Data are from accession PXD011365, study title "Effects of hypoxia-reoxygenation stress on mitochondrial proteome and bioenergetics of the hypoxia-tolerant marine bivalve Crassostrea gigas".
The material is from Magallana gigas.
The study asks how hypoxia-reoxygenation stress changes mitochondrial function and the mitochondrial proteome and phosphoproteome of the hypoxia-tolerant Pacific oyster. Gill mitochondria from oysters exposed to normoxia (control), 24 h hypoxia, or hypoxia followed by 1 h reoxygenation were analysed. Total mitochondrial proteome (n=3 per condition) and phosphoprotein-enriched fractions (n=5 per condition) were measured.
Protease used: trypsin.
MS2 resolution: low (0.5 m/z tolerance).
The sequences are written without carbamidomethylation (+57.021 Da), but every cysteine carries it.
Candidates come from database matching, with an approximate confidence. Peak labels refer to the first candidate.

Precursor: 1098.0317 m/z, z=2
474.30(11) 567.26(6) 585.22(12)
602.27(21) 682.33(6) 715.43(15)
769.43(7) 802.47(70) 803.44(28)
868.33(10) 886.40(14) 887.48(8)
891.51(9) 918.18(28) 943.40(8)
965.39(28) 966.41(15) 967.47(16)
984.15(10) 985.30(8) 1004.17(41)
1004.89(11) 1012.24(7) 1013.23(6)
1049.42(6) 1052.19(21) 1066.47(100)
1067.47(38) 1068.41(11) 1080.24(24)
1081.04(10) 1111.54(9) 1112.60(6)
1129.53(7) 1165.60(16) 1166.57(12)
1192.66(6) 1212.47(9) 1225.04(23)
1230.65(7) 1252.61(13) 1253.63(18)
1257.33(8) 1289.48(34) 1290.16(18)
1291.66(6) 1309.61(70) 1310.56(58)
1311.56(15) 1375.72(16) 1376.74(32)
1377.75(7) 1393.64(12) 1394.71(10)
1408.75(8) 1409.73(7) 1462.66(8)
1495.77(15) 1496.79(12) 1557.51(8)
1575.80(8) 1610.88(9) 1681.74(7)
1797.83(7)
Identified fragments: 474.30 (y4) | 602.27 (y5 +Q) | 715.43 (y6 +I) | 802.47 (y7 +S) | 965.39 (y8 +Y) | 1066.47 (y9 +T) | 1165.60 (y10 +V) | 1252.61 (y11 +S) | 1309.61 (y12 +G) | 1408.75 (y13 +V) | 1495.77 (y14 +S) | 1610.88 (y15 +D) | 1681.74 (y16 +A) | 984.15 (y19^2 +AVD) | 886.40 (b9) | 943.40 (b10 +G) | 1129.53 (b12 +SV) | 1230.65 (b13 +T) | 1393.64 (b14 +Y) | 1049.42 (y9-17) | 1291.66 (y12-18) | 567.26 (b6-18) | 682.33 (b7-18) | 769.43 (b8-18) | 868.33 (b9-18) | 1111.54 (b12-18) | 1212.47 (b13-18) | 1375.72 (b14-18) | 1462.66 (b15-18) | 1575.80 (b16-18) | 585.22 (b6 or y5-17) | 803.44 (y7 isotope) | 887.48 (b9 isotope) | 966.41 (y8 isotope) | 1067.47 (y9 isotope) | 1112.60 (b12-18 isotope) | 1166.57 (y10 isotope) | 1310.56 (y12 isotope) | 1394.71 (b14 isotope) | 1409.73 (y13 isotope) | 1496.79 (y14 isotope)
Call: VEAVDADSVGSVTYSIQQGNR (99%)
Calculated monoisotopic mass: 2194.0502 Da
Measured neutral mass: 2194.049 Da